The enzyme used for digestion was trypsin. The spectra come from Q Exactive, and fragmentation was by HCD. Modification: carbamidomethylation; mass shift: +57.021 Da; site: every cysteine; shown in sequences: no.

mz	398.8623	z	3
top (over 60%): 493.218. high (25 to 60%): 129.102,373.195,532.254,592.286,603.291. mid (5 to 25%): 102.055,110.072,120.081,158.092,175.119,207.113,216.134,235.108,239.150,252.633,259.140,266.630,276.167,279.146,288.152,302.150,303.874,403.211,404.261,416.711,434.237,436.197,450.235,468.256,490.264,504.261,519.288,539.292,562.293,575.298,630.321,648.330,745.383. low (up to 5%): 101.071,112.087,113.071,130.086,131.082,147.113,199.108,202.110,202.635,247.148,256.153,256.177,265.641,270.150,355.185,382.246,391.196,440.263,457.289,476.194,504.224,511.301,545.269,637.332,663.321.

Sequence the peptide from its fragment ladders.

Charge 3+ and m/z 398.8623 put the neutral mass of the precursor at 1193.565 Da.

y-ion ladder, read starting at the C-terminus, from H2O plus a proton (19.018):
y1 175.119: +156.101 = R
y2 276.167: +101.048 = T
y3 436.197: +160.030 = C(+57.02)
y4 493.218: +57.021 = G
y5 592.286: +99.068 = V
y6 663.321: +71.035 = A
Difference between MH+ and the last y ion: 531.25 = a gap of unknown composition

b series, reading in from the N-terminus, initial value a proton (1.007):
b2 256.177: +255.170 = possibly R + V
b3 403.211: +147.034 = M(+15.99)
b4 532.254: +129.043 = E
b5 603.291: +71.037 = A

The steps fix [255.170]M[Oxidation]EAVGCTR, where a mass stands for residues that they leave open.

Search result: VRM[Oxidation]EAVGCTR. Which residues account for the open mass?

255.170 = VR (calculated 255.170)
Total: 1193.565 Da calculated, 1193.565 Da from the precursor.

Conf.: 95%
Interpreted peaks:
immonium E 102.055
immonium R-NH3 112.087
b2-NH3^2+ 120.081
y1-NH3 158.092
y1 175.119
b3^2+ 202.110
b2-NH3 239.150
b2 256.177
y2-NH3 259.140
b4^2+ 266.630
y2 276.167
b5^2+ 302.150
b3 403.211
y3 436.197
b4-CH4SO 468.256
y4-NH3 476.194
y4 493.218
int(RM[Oxidation]EA) 504.224
a4 504.261
b4 532.254
b5-CH4SO 539.292
a5 575.298
y5 592.286
b5 603.291
y6 663.321